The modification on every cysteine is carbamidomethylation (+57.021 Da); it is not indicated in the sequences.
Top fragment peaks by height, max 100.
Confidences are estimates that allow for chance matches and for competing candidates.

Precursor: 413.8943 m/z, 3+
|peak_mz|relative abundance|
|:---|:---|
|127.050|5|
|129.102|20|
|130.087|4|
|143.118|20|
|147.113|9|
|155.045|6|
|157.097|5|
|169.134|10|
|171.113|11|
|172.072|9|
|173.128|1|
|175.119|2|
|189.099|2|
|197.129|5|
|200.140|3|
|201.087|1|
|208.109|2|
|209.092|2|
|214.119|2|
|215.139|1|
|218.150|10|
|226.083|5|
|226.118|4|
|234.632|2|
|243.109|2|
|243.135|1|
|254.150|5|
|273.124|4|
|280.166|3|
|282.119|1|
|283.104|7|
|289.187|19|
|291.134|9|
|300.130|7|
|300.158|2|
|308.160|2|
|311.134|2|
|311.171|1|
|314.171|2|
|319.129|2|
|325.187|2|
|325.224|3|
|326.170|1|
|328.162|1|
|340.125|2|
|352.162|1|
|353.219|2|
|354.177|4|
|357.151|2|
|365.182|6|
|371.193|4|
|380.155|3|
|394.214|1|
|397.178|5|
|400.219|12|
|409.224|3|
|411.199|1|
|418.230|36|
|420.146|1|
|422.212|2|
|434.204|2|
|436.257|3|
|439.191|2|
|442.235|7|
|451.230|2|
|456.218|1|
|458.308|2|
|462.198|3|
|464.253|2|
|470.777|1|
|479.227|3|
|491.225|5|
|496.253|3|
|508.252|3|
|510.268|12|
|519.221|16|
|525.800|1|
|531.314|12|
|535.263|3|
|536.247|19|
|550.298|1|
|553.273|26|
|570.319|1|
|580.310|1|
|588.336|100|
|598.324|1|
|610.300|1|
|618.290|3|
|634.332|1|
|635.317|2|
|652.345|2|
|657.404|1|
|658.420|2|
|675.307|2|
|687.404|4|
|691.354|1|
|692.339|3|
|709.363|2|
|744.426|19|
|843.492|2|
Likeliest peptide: GNQPVGVGLEAAK (confidence 99%)
PTMs: none; Elemental formula: C53H90N16O18; Precursor mass error: -0.7 ppm; Taxon: Homo sapiens; Measured neutral mass: 1238.661 Da
Fragment matches:
  129.102 y1-H2O
  130.087 y1-NH3
  143.118 GL-CO internal
  147.113 y1
  155.045 b2-NH3
  157.097 VG internal
  169.134 PV-CO internal
  171.113 GL internal
  172.072 b2
  197.129 PV internal
  200.140 y2-H2O
  201.087 EA internal
  214.119 GVG internal
  215.139 LE-CO internal
  218.150 y2
  226.118 QP internal
  243.109 NQ internal
  243.135 LE internal
  254.150 PVG internal
  282.119 b3-H2O
  283.104 b3-NH3
  289.187 y3
  300.130 b3
  300.158 GLE internal
  314.171 LEA internal
  325.187 QPV internal
  353.219 PVGV internal
  371.193 GLEA internal
  380.155 b4-NH3
  400.219 y4-H2O
  418.230 y4
  470.777 y10++
  479.227 b5-NH3
  496.253 b5
  525.800 y11-H2O++
  531.314 y5
  535.263 b6-H2O
  536.247 b6-NH3
  553.273 b6
  570.319 y6-H2O
  588.336 y6
  634.332 b7-H2O
  635.317 b7-NH3
  652.345 b7
  687.404 y7
  691.354 b8-H2O
  692.339 b8-NH3
  709.363 b8
  744.426 y8
  843.492 y9

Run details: The sample material stems from Homo sapiens. The protease used was trypsin. Precursor fragmentation: HCD.